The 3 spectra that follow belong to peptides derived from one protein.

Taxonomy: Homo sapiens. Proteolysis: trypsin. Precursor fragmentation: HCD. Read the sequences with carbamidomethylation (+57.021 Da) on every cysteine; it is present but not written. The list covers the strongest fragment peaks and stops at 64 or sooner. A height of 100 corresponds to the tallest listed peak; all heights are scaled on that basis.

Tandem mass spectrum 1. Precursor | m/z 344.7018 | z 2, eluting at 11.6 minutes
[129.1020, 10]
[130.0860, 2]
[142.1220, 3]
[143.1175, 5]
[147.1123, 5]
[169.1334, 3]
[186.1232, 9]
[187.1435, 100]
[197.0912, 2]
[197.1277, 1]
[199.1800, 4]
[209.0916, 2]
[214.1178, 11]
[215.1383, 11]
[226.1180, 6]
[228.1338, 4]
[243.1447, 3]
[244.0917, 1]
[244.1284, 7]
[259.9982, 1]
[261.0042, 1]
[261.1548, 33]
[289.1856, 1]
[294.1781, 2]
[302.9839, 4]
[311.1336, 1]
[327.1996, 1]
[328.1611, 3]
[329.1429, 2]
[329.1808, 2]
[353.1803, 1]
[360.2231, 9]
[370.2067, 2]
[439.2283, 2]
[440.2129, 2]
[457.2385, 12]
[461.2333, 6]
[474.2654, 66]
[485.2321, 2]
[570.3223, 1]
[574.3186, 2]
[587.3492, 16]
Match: TLNVNK (99%)
What each peak is: 129.1020 = y1-H2O+ | 130.0860 = y1-NH3+ | 147.1123 = y1+ | 186.1232 = NV-CO internal | 187.1435 = a2+ | 197.1277 = b2-H2O+ | 214.1178 = NV internal | 215.1383 = b2+ | 228.1338 = LN internal | 243.1447 = y2-H2O+ | 244.1284 = y2-NH3+ | 261.1548 = y2+ | 294.1781 = y5++ | 327.1996 = LNV internal | 328.1611 = NVN internal | 329.1808 = b3+ | 360.2231 = y3+ | 457.2385 = y4-NH3+ | 474.2654 = y4+ | 570.3223 = y5-NH3+ | 587.3492 = y5+

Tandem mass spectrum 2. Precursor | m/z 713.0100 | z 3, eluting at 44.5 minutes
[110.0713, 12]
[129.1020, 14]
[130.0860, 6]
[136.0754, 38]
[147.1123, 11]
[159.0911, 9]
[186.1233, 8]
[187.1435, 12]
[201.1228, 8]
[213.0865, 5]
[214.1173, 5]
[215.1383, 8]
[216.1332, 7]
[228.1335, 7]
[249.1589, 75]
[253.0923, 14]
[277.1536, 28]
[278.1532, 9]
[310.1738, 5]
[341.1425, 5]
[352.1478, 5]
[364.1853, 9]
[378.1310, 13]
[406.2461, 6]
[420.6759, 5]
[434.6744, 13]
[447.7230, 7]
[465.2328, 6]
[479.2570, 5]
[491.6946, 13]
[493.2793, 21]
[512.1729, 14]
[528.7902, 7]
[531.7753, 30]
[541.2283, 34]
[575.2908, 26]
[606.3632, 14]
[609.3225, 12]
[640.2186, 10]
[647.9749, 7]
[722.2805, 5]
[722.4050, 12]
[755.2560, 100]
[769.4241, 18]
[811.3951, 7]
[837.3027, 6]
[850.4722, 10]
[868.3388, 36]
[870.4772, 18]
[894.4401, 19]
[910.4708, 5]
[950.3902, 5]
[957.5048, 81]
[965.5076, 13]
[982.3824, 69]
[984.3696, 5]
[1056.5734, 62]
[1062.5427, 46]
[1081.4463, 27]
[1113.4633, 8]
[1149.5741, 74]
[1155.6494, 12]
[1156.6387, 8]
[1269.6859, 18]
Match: HDSGDQDINVVSTYISKMK (99%)
What each peak is: 110.0713 = H immonium | 129.1020 = y1-H2O+ | 130.0860 = y1-NH3+ | 136.0754 = Y immonium | 147.1123 = y1+ | 186.1233 = NV-CO internal | 201.1228 = IS internal | 214.1173 = NV internal | 216.1332 = SK internal | 228.1335 = IN internal | 249.1589 = YI-CO internal | 253.0923 = b2+ | 277.1536 = YI internal | 278.1532 = y2+ | 352.1478 = STY internal | 364.1853 = YIS internal | 378.1310 = b7++ | 406.2461 = y3+ | 434.6744 = b8++ | 465.2328 = STYI internal | 479.2570 = y8++ | 491.6946 = b9++ | 493.2793 = y4+ | 512.1729 = b5+ | 528.7902 = y9++ | 541.2283 = b10++ | 606.3632 = y5+ | 755.2560 = b7+ | 769.4241 = y6+ | 868.3388 = b8+ | 870.4772 = y7+ | 957.5048 = y8+ | 982.3824 = b9+ | 1056.5734 = y9+ | 1081.4463 = b10+ | 1155.6494 = y10+ | 1269.6859 = y11+

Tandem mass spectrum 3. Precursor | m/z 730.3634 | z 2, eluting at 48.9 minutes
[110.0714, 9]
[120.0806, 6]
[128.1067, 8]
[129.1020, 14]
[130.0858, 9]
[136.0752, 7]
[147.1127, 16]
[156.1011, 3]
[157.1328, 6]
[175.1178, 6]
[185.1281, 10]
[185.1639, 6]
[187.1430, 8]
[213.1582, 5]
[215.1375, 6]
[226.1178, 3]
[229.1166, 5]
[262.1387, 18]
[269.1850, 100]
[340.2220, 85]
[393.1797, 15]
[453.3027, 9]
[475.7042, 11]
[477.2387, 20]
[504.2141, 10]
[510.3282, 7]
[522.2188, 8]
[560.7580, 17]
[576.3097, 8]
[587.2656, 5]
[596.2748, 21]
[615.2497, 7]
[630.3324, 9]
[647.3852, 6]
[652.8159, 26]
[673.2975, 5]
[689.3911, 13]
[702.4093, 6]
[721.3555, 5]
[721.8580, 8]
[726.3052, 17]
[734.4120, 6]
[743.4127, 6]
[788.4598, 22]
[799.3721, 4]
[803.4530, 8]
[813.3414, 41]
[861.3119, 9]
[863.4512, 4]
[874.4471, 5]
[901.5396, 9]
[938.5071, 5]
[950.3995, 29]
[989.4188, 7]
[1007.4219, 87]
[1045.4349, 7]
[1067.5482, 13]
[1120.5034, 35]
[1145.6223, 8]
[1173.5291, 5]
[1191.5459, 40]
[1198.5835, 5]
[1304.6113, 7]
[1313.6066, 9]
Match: [+42.0106]-IIALGHSGFEMDK (99%)
What each peak is: 110.0714 = H immonium | 120.0806 = F immonium | 128.1067 = a1+ | 129.1020 = y1-H2O+ | 130.0858 = y1-NH3+ | 147.1127 = y1+ | 156.1011 = b1+ | 157.1328 = IA-CO internal | 185.1281 = IA internal | 262.1387 = y2+ | 269.1850 = b2+ | 340.2220 = b3+ | 393.1797 = y3+ | 453.3027 = b4+ | 475.7042 = y8++ | 504.2141 = y9++ | 510.3282 = b5+ | 522.2188 = y4+ | 560.7580 = y10++ | 587.2656 = y11-H2O++ | 596.2748 = y11++ | 647.3852 = b6+ | 652.8159 = y12++ | 721.3555 = precursor-H2O++ | 721.8580 = precursor-H2O++ iso1 | 726.3052 = y6+ | 734.4120 = b7+ | 813.3414 = y7+ | 938.5071 = b9+ | 950.3995 = y8+ | 989.4188 = y9-H2O+ | 1007.4219 = y9+ | 1067.5482 = b10+ | 1120.5034 = y10+ | 1173.5291 = y11-H2O+ | 1191.5459 = y11+ | 1198.5835 = b11+ | 1313.6066 = b12+

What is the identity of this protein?
5'-nucleotidase (NT5E, P21589).

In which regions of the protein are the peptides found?
TLNVNK (209-214), IIALGHSGFEMDK (215-227), HDSGDQDINVVSTYISKMK (518-536).

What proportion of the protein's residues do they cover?
Residues covered: 38; residues in the protein: 574; coverage: 7%.